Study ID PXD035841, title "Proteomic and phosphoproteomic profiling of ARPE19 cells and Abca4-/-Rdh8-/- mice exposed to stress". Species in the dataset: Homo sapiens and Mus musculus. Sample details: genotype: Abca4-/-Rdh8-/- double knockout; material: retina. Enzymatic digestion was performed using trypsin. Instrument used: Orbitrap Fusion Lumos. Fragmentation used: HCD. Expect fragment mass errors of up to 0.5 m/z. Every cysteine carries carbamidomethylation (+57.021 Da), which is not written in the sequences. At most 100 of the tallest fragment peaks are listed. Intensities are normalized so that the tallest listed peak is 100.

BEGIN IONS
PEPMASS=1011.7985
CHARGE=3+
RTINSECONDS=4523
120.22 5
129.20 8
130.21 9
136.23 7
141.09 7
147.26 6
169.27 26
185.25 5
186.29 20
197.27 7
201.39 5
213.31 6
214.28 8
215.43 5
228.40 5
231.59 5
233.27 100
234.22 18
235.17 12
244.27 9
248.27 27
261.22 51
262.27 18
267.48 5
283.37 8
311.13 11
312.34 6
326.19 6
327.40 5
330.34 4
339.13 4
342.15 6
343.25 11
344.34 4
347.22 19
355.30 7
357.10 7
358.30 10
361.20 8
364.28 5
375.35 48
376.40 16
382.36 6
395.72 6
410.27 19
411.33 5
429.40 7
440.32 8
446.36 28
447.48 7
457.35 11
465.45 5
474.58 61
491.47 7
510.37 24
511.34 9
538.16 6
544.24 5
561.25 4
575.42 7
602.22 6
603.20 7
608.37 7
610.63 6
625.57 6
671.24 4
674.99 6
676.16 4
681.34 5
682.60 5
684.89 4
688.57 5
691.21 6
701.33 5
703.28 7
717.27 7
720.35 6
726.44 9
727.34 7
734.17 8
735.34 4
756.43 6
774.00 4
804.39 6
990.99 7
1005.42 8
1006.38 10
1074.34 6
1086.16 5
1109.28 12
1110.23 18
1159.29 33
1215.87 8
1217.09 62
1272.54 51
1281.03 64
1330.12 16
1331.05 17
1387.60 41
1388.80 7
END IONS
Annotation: 147.26 y1 +K | 248.27 y2 +T | 510.37 y4 +YV | 625.57 y5 +D | 726.44 y6 +T | 1109.28 y19++ | 261.22 b2 +M[Oxidation]I | 375.35 b3 +N | 474.58 b4 +V | 717.27 b6 +QD | 129.20 y1-H2O | 130.21 y1-NH3 | 330.34 y3-NH3 | 608.37 y5-NH3 | 358.30 b3-NH3 | 457.35 b4-NH3 | 233.27 a2 | 446.36 a4 | 347.22 y3 or a3 | 136.23 imm Y | 376.40 b3 M+1 | 511.34 y4 M+1
Candidate: M[Oxidation]INVQDVAECPHFSSFADELTDYVTK picked at isotope +1
Reliability: 0.75
Alternatives: M[Oxidation]INVQ[Deamidated]DVAECPHFSSFADELTDYVTK, probability 0.05; other, probability 0.20
Deamidation and a 13C precursor both add about 1 Da.
From protein: Rod cGMP-specific 3',5'-cyclic phosphodiesterase subunit beta (Pde6b, P23440); Residues: 148-173; Protein's organism: Mus musculus